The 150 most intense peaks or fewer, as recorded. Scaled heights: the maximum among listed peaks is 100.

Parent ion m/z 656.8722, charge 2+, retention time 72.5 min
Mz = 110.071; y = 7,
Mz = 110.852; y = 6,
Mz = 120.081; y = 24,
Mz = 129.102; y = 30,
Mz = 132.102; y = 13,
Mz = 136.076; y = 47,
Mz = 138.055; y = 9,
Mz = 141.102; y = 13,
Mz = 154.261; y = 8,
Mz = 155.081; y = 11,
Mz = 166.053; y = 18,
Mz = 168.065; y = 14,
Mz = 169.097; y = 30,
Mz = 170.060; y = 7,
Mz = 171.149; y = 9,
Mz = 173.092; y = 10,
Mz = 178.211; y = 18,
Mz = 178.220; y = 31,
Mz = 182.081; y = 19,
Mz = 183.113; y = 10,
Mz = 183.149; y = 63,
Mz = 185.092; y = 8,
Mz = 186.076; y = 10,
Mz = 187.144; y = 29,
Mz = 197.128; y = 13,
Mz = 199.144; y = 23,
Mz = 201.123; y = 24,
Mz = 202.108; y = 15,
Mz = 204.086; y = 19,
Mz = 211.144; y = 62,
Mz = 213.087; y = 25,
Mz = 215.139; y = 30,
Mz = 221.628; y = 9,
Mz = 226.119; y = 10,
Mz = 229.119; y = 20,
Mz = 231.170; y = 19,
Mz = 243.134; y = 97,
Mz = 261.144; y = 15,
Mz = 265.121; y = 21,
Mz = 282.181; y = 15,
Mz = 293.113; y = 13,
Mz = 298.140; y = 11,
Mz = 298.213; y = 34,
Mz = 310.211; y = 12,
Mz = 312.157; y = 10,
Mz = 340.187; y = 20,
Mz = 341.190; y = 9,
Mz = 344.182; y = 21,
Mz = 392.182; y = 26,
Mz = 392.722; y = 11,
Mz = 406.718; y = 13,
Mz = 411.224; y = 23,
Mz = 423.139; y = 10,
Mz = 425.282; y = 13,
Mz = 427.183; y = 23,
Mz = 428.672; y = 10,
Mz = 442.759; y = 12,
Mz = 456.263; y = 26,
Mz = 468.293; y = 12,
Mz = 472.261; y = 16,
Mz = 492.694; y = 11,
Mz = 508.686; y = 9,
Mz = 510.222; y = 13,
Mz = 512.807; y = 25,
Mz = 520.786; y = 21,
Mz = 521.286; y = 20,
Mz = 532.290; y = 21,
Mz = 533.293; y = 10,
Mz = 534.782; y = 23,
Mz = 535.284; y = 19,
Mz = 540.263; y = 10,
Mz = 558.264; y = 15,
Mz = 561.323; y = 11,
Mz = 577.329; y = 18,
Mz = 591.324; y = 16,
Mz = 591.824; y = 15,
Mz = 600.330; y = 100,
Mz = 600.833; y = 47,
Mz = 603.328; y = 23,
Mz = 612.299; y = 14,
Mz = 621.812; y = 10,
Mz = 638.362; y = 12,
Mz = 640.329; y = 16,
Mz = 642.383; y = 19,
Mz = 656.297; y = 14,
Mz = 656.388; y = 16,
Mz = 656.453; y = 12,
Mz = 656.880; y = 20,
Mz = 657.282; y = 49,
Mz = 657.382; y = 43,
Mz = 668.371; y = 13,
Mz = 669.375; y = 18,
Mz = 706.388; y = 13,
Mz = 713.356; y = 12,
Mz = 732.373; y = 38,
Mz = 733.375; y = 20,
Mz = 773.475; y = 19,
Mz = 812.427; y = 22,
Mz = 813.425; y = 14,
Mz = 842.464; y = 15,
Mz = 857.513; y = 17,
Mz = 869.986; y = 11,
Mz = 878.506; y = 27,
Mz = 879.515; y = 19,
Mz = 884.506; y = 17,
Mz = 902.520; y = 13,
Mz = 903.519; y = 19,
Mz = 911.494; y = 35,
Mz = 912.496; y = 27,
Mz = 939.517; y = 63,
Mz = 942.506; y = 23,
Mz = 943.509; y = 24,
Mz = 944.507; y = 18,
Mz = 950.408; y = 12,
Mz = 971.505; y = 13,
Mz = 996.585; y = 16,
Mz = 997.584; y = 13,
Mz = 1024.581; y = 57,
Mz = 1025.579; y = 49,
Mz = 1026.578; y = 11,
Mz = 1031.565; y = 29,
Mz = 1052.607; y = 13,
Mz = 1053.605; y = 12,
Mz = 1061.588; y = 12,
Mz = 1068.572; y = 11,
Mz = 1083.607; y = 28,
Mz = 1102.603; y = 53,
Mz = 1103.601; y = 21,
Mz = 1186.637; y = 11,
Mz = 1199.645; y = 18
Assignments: 132.102 y1; 261.144 y2; 773.475 y7; 902.520 y8; 1031.565 y9; 1102.603 y10; 1199.645 y11; 600.330 y11(2+); 211.144 b2; 282.181 b3; 411.224 b4; 540.263 b5; 939.517 b9; 1052.607 b10; 591.324 b11(2+); 243.134 y2-H2O; 884.506 y8-H2O; 442.759 y8-H2O(2+); 183.149 a2; 298.140 PAE internal; 427.183 PAEE internal; 612.299 PAEEGK internal; 591.824 b11(2+)+i; 600.833 y11(2+)+i; 1053.605 b10+i; 1103.601 y10+i
Leading candidate: LPAEEGKTLLEL (near certain, 99%)
PTMs: none; Formula: C59H101N13O20; Theoretical neutral mass: 1311.7286 Da; Bonds covered: 8 of 11; Protein match: Sarcoplasmic/endoplasmic reticulum calcium ATPase 2 (ATP2A2, P16615); Protein's organism: Homo sapiens; Observed mass: 1311.730 Da; Order not shown by the fragments: G6-L9

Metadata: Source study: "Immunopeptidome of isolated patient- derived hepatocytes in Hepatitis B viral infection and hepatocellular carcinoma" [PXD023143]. Source species: Homo sapiens. Sample details: extract: HLA-I bound peptides (immunoprecipitation). Keep in mind that nobody digested this sample with a protease before measuring it. The measurements used Orbitrap Fusion Lumos as the mass spectrometer and HCD for fragmentation.